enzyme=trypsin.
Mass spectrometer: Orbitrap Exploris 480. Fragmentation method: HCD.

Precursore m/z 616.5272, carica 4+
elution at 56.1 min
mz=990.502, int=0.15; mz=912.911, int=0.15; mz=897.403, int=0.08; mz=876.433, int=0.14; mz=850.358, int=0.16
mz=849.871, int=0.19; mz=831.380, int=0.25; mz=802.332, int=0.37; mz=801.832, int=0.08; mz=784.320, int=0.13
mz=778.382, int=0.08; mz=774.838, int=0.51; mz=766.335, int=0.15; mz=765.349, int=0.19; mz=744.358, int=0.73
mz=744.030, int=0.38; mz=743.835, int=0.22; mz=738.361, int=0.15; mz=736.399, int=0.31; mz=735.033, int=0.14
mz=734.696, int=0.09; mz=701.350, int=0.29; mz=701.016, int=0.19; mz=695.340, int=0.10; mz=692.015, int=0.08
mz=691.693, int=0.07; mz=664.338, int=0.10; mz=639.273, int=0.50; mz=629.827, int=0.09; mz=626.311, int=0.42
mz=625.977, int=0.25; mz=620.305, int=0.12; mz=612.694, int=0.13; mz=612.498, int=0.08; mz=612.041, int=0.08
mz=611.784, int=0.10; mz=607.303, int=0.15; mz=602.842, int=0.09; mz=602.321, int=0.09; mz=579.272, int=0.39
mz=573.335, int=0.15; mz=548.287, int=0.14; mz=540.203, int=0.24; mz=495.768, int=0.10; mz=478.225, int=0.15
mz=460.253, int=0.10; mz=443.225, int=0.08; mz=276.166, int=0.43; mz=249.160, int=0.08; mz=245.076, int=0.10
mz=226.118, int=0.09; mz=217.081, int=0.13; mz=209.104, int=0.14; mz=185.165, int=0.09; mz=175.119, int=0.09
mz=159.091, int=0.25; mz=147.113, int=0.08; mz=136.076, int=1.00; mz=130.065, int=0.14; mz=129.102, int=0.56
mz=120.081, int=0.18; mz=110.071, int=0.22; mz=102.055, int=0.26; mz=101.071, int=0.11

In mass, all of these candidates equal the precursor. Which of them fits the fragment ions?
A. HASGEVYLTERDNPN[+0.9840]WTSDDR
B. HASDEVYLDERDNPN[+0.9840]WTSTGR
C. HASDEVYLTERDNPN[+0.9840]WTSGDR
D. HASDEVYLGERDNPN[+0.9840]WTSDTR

The answer is D. Ion types: b and y; matched: 2 for A, 8 for B, 8 for C and 14 for D.

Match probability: 85%
Could also be: HASDEVYLGERDN[+0.9840]PNWTSDTR - 10%
Explained peaks (top candidate):
102.055 imm E
110.071 imm H
136.076 imm Y
159.091 imm W
175.119 y1
209.104 b2
217.081 DT internal
245.076 DE internal
276.166 y2
478.225 y4
540.203 b5
579.272 y5
639.273 b6
743.835 b13++
765.349 y6
774.838 y13++
784.320 b7-H2O
802.332 b7
831.380 y14++
849.871 b15++
897.403 b8-H2O
912.911 y15++